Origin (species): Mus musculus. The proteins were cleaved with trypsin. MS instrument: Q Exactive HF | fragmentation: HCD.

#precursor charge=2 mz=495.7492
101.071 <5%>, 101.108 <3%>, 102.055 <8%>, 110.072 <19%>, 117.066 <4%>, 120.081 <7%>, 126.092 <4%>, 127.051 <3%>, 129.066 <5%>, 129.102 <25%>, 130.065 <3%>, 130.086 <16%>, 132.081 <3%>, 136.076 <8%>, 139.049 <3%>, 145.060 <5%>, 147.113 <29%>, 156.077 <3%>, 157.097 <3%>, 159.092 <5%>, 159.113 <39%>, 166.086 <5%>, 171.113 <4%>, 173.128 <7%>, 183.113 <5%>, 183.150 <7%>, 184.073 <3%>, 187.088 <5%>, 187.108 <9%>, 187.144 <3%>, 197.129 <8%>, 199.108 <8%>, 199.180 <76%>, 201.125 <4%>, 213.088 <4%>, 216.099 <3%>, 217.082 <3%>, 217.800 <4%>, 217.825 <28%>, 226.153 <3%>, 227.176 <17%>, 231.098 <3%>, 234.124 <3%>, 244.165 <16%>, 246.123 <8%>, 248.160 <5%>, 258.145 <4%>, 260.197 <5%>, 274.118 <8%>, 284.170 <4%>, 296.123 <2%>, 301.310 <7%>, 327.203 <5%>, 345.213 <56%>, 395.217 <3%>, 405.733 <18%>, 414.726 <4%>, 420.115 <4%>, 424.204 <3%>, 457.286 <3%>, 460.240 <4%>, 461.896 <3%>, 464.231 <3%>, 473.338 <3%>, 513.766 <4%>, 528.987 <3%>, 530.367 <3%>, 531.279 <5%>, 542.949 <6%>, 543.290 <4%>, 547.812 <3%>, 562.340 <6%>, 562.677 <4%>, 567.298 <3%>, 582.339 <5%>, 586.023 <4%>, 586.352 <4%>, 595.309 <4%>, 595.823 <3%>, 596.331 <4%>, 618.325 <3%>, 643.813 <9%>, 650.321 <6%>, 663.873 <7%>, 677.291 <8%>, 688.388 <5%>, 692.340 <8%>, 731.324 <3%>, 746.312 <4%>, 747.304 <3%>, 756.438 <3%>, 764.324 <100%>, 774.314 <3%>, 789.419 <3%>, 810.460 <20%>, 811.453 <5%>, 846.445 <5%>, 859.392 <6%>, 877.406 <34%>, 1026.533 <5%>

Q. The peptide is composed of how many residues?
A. 9 residues.

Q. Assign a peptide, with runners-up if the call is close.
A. ILSCNDPTK
Conf.: high, 99%

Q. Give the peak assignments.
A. 101.108 = K immonium | 129.102 = y1-H2O | 130.086 = y1-NH3 | 147.113 = y1 | 171.113 = int(PT-CO) | 173.128 = int(LS-CO) | 183.113 = int(LS-H2O) | 199.108 = int(PT) | 199.180 = a2 | 201.125 = int(LS) | 213.088 = int(DP) | 227.176 = b2 | 248.160 = y2 | 327.203 = y3-H2O | 345.213 = y3 | 420.115 = int(SCND) | 460.240 = y4 | 677.291 = y6 | 746.312 = y7-H2O | 747.304 = y7-NH3 | 764.324 = y7 | 859.392 = y8-H2O | 877.406 = y8

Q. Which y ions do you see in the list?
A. y1, y2, y3, y4, y6, y7 and y8.

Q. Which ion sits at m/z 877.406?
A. Peak m/z 877.406 -> y8: the last 8 residues (LSCNDPTK), charge 1+.